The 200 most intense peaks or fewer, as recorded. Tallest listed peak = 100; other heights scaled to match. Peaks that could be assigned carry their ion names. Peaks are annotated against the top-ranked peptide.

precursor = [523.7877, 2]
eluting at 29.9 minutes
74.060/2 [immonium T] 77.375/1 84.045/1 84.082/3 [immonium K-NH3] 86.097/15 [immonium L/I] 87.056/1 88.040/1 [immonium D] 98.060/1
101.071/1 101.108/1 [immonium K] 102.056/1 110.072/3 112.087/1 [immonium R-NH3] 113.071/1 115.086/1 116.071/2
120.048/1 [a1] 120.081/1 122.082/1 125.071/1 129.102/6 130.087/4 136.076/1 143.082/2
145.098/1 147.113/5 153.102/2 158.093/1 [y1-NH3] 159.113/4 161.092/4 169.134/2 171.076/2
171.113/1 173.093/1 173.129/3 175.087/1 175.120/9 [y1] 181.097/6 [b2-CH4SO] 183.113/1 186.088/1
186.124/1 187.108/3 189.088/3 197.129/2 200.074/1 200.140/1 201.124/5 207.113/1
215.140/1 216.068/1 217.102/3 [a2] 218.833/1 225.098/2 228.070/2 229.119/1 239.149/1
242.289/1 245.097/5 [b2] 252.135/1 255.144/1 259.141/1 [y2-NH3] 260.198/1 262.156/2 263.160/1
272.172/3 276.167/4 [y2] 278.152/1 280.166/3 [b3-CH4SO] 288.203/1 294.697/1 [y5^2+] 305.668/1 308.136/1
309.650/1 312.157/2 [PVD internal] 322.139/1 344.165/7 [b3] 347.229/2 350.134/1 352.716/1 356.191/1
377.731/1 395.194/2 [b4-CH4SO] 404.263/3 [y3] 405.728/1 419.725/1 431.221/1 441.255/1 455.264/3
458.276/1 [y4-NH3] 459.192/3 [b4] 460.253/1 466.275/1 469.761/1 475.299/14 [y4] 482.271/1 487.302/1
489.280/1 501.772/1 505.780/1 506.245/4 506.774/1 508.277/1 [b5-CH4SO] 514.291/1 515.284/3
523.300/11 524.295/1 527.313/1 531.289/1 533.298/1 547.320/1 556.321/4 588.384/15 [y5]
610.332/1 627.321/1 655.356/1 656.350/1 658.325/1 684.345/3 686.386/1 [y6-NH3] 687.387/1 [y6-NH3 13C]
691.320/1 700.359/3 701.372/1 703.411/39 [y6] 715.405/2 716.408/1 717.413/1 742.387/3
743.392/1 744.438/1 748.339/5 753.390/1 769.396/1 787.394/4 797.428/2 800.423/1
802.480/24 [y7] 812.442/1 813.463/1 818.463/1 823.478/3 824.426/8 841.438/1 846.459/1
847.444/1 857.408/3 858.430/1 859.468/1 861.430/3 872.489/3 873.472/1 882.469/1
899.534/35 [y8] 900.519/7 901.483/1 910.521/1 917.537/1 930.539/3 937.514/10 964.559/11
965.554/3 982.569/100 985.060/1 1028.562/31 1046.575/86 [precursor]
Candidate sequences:
* M(+15.99)PVDIAKTR - very high
Modified residues: oxidation on M1
Formula: C44H79N13O14S
Matched intensity: 45%
Bonds covered: 8 of 8
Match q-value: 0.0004
Protein match: Mitochondrial 2-oxoglutarate/malate carrier protein (SLC25A11, Q02978)
Location: 238-246
Stretches of unproven order: none

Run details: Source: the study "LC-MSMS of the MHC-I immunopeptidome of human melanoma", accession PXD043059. The sample originates from Homo sapiens. These are peptides measured without any protease digest. What were the spectra measured on? orbitrap.